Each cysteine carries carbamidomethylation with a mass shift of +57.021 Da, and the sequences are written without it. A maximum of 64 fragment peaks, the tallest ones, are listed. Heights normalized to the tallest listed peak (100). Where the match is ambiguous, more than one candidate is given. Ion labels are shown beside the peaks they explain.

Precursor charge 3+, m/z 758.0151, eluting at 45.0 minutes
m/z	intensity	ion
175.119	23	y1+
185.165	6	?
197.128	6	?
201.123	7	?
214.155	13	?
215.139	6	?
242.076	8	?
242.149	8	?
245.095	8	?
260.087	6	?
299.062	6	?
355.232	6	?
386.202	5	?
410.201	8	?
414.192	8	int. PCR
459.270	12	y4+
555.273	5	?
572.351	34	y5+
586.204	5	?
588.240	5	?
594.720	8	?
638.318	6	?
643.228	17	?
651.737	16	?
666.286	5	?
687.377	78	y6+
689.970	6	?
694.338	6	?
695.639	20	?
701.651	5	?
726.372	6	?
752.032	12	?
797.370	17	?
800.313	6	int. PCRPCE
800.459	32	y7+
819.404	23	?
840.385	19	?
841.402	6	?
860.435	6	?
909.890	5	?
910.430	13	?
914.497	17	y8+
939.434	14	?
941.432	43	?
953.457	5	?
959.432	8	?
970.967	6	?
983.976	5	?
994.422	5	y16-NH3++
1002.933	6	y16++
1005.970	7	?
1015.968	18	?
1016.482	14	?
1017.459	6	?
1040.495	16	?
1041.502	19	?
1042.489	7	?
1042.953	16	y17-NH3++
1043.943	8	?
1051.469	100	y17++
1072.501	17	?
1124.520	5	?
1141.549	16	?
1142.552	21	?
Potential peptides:
1) GIPCRPCECNNNIDLNAVR [90%]
Formula: C90H150N32O31S3 | Theoretical neutral mass: 2271.0307 Da | Error: -3.2 ppm | Matched intensity: 39% | Cleavages seen: 8 of 18 | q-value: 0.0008 | Source protein: Laminin subunit gamma-1 (A0A7M7G9M7) | Position in protein: 819-837 | Neutral mass: 2271.023 Da | Residues whose order the peaks leave open: G1-I2, C4-N11, N16-V18
Looks chimeric with: GSDLTVTSDVNYSR, charge 2, m/z 757.36; its peaks: b3+ 260.087, y7+ 840.385, y8+ 941.432, y9+ 1040.495, y10+ 1141.549

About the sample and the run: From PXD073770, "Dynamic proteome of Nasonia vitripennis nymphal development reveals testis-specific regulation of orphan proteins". Organism of origin: Nasonia vitripennis. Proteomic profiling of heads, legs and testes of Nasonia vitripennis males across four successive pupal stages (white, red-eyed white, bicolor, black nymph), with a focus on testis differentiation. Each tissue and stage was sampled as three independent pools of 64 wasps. The digestion used trypsin. Acquired on Q Exactive HF.